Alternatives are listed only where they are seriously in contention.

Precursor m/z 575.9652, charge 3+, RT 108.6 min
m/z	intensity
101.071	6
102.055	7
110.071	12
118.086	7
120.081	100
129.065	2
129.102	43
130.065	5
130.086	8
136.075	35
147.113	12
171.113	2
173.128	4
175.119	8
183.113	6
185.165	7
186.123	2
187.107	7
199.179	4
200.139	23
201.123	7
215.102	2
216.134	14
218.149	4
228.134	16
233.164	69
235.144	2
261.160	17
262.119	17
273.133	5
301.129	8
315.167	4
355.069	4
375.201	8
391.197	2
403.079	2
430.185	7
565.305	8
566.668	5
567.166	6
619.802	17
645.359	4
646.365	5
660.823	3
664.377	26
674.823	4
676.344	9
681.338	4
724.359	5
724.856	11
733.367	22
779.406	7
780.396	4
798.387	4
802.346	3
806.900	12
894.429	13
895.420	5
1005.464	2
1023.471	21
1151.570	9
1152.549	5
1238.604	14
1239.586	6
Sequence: LFNLSKEDDVRQYV
Match confidence: secure
Modified residues: none
Chemical formula: C77H120N20O25
Calculated monoisotopic mass: 1724.8733 Da
Explained intensity: 74%
Backbone bonds with an ion: 11 of 13
From protein: Small ribosomal subunit protein eS6 (RPS6, P62753)
Species: Homo sapiens
Observed mass: 1724.874 Da
Order taken from the database: R11-Y13
Ions assigned: Q immonium = 101.071 | E immonium = 102.055 | y1 = 118.086 | F immonium = 120.081 | Y immonium = 136.075 | int LS-CO = 173.128 | int LS-H2O = 183.113 | int DV-CO = 187.107 | int NL-CO = 200.139 | int LS = 201.123 | int DV = 215.102 | int SK = 216.134 | int NL = 228.134 | a2 = 233.164 | b2 = 261.160 | int FN = 262.119 | int NLS = 315.167 | b3 = 375.201 | y3-H2O = 391.197 | y4 = 565.305 | y10²⁺ = 619.802 | y5 = 664.377 | y11²⁺ = 676.344 | y12-H2O²⁺ = 724.359 | y12-NH3²⁺ = 724.856 | y12²⁺ = 733.367 | y6 = 779.406 | y13-NH3²⁺ = 798.387 | y13²⁺ = 806.900 | y7 = 894.429 | y8-H2O = 1005.464 | y8 = 1023.471 | y9 = 1151.570 | y10 = 1238.604

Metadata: The sample was sourced from Homo sapiens. Experimental condition: strain: primary erythroid progenitor (CFU-E) cells; material: whole cell lysate; clinical group: healthy donor; treatment: unstimulated, growth factor deprived; method: label-free LC-MS/MS, Q Exactive. Fragmentation by HCD.